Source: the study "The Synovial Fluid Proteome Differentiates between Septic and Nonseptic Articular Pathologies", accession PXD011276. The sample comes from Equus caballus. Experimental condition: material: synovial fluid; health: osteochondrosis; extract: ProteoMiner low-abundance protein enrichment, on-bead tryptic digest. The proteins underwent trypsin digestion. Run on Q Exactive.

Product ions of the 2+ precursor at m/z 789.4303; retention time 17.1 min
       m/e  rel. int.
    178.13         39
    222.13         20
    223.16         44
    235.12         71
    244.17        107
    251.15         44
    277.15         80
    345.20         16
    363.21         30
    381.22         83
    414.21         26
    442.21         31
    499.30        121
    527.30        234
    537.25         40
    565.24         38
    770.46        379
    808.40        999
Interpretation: WNHVASLQRPEIK
ID confidence: 0.35
Precursor neutral mass: 1576.846 Da
Identified fragments:
- y6, 770.46
- b4, 537.25
- b7, 808.40